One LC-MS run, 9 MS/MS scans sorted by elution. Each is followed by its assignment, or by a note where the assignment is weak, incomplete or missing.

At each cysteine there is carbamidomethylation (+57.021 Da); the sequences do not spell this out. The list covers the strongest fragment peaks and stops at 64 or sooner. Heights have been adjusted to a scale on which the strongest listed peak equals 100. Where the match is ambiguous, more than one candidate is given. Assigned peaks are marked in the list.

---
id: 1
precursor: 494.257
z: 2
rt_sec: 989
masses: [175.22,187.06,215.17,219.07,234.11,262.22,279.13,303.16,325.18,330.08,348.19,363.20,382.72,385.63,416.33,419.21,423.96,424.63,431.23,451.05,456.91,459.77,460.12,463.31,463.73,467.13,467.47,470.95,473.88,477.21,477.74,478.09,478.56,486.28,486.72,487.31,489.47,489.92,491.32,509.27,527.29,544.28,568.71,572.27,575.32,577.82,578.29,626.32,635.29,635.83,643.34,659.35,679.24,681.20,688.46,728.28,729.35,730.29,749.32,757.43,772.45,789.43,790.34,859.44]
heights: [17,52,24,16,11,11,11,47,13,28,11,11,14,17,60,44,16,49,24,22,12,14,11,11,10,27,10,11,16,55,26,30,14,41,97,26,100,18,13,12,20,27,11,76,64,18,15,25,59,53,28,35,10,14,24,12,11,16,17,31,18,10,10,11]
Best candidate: not identified

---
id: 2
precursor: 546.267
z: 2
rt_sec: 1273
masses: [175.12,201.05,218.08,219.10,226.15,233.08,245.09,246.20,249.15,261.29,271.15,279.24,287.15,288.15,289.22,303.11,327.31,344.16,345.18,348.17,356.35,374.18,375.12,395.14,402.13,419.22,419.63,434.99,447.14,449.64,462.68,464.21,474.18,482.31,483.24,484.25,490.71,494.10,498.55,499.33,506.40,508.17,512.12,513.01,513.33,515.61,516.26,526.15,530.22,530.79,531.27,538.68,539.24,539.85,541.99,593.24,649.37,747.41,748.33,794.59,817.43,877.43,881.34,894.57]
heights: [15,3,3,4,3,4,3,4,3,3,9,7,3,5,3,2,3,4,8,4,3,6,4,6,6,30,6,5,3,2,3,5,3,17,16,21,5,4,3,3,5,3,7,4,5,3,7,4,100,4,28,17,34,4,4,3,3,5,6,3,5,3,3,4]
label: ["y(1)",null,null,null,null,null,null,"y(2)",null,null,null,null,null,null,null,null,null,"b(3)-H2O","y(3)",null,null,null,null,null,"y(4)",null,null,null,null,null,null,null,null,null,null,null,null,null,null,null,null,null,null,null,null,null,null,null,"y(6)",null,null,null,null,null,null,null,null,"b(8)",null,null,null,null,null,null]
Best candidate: MVMEAGAGVAR (60%) or GCRGCRVAR (5%) or another sequence or form (35%)
The fragments do not clearly separate these candidates.

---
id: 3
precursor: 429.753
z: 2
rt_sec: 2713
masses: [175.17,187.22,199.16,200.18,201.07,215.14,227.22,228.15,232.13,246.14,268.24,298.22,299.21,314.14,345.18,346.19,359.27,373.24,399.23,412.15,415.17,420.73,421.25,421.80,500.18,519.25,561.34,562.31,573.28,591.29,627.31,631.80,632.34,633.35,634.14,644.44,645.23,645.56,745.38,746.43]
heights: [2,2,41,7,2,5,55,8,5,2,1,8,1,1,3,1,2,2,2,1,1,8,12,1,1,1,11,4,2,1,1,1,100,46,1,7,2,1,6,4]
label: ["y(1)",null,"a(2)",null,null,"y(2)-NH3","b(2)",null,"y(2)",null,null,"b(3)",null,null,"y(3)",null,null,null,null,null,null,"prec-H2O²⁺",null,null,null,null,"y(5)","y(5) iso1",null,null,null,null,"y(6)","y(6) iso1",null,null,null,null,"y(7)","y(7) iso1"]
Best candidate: ILAESIGR (85%) or another sequence or form (15%)

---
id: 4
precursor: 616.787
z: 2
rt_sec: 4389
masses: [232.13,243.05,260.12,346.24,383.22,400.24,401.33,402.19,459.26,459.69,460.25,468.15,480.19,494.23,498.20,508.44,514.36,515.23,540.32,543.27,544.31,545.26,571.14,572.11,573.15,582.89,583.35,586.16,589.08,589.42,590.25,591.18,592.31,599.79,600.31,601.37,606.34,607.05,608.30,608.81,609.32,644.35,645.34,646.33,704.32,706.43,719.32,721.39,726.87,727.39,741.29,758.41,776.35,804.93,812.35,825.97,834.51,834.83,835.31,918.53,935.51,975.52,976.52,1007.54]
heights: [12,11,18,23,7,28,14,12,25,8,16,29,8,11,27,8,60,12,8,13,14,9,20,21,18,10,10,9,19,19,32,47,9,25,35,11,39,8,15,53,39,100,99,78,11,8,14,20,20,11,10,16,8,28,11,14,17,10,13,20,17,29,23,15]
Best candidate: no reliable match

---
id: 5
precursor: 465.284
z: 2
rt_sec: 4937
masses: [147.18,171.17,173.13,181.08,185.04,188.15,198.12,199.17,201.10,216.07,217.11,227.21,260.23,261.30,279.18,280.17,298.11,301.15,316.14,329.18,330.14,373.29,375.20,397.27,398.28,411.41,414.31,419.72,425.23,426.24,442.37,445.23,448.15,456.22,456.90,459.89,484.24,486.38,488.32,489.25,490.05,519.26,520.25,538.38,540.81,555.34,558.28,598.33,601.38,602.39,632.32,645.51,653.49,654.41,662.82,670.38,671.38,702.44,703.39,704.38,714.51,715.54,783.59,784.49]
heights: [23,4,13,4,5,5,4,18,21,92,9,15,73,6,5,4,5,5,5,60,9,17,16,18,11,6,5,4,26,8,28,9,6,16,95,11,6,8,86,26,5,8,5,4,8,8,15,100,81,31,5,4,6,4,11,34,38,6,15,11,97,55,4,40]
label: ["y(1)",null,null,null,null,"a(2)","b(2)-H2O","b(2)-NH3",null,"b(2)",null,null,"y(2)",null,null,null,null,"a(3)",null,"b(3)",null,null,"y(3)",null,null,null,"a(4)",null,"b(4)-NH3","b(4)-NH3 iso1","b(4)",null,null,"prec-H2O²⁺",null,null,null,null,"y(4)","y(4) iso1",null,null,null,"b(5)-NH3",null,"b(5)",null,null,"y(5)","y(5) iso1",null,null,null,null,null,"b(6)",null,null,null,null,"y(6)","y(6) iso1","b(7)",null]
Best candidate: TNLILDLK (98%)

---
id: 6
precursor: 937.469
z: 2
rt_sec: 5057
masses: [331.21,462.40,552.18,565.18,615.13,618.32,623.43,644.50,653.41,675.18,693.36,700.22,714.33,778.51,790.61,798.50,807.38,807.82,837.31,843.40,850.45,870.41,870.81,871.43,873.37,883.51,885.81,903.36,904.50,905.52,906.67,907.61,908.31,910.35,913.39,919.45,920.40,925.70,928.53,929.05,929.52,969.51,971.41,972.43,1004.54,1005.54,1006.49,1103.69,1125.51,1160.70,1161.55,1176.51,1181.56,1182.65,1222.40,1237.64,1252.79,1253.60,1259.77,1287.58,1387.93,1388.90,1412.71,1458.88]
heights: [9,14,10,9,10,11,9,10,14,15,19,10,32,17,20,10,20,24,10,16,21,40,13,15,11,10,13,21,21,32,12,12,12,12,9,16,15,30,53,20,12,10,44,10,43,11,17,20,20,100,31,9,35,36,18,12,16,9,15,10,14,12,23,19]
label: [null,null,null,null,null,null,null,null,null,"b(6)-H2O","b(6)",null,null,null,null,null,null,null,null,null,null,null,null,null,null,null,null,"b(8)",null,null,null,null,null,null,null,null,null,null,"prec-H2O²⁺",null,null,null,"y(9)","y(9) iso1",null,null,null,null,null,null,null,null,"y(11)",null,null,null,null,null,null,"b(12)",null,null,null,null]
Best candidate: LDETYAPIPSAEPELTK (65%) or another sequence or form (35%)

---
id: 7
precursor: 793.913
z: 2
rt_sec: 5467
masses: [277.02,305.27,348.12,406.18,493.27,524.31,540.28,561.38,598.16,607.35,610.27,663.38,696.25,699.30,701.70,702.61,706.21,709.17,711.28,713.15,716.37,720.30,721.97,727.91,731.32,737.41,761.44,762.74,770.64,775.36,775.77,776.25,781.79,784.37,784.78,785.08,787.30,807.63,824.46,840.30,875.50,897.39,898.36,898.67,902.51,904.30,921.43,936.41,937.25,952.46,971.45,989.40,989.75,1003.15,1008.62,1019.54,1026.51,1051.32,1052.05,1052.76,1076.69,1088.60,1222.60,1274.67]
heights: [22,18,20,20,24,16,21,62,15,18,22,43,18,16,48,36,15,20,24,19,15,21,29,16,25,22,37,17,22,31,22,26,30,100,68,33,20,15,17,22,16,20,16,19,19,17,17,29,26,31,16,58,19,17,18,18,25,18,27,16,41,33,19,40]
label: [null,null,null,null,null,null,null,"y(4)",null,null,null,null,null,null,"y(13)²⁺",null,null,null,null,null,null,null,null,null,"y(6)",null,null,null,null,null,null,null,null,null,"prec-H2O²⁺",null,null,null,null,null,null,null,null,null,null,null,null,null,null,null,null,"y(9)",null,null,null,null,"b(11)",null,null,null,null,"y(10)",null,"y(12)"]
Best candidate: ALQGEVGNSGLSLWR (70%) or another sequence or form (30%)

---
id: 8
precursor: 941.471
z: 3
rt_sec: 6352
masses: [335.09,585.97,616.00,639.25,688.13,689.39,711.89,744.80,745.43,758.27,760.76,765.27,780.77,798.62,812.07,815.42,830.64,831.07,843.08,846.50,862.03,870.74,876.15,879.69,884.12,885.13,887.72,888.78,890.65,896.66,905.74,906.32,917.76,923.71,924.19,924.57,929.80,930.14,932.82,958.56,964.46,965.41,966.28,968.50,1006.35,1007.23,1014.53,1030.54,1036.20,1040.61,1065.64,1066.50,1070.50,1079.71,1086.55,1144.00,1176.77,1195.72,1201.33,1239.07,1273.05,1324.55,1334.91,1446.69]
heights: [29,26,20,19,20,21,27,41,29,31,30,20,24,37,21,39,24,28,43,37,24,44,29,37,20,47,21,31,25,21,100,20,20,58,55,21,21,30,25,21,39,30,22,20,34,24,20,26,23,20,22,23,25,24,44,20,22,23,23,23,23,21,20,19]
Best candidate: none found

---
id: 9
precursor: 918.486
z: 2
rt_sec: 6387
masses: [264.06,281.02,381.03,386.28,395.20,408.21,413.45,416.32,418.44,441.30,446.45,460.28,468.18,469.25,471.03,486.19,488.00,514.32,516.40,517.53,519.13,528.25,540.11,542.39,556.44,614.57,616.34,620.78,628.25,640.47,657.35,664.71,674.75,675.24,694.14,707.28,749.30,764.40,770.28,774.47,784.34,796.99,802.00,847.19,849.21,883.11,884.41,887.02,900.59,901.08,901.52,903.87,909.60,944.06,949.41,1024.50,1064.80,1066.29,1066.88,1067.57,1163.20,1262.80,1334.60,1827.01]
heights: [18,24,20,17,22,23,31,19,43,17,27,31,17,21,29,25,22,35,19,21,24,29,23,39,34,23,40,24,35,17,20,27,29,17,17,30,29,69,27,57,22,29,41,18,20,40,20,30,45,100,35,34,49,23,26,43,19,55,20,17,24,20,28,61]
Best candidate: no peptide assigned

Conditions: The specimen is from Prymnesium parvum. Conditions of this sample: strain: 12B1; material: lyophilized cell pellet; extract: tryptic peptides (urea/SDS lysate). Enzyme: trypsin. Precursors were fragmented using CID; instrument: Orbitrap Fusion. Fragment masses are of low resolution, good to about 0.5 m/z.